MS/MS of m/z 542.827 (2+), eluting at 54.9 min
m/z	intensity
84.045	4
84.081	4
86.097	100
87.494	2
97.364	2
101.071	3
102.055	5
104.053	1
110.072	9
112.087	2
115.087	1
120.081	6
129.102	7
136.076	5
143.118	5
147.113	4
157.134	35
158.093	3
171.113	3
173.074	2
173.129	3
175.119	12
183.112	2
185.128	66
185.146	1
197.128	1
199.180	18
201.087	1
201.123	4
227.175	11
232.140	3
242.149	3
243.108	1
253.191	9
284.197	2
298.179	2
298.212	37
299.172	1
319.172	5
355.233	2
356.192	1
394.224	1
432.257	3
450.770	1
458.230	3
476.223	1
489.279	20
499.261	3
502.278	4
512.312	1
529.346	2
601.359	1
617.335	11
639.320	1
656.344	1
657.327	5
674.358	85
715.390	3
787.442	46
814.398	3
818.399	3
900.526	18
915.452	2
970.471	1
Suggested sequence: ALLLGQGLSGR (99%)
Calculated mass: 1083.6400 Da; Share of listed intensity explained: 84%; Protein match: Protoporphyrinogen IX oxidase (Pden_0001, A1AXX4); Protein's organism: Paracoccus denitrificans; Precursor neutral mass: 1083.639 Da; Residues the ladder does not order: A1-L2
Peak annotations: 84.045 [imm(Q-NH3)], 86.097 [imm(L/I)], 101.071 [imm(Q)], 112.087 [imm(R-NH3)], 143.118 [internal LG-CO], 157.134 [a2], 158.093 [y1-NH3], 171.113 [internal LG], 173.129 [internal LS-CO], 175.119 [y1], 183.112 [internal LS-H2O], 185.128 [b2], 199.180 [internal LL-CO], 201.123 [internal LS], 227.175 [internal LL], 232.140 [y2], 243.108 [internal GQG], 284.197 [internal LLG], 298.212 [b3], 299.172 [internal LGQ], 319.172 [y3], 356.192 [internal LGQG], 394.224 [y8++], 432.257 [y4], 450.770 [y9++], 489.279 [y5], 617.335 [y6], 656.344 [y7-H2O], 657.327 [y7-NH3], 674.358 [y7], 787.442 [y8], 900.526 [y9]

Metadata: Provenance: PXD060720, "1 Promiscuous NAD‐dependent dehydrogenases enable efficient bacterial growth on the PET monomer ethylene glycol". Material from Paracoccus denitrificans SD1 was analysed. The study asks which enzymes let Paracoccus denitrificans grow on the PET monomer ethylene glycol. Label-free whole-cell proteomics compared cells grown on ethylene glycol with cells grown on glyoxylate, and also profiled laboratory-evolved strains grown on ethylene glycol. Conditions of this sample: material: cells. Digested with trypsin. Which instrument and fragmentation? Orbitrap Exploris 480 and HCD.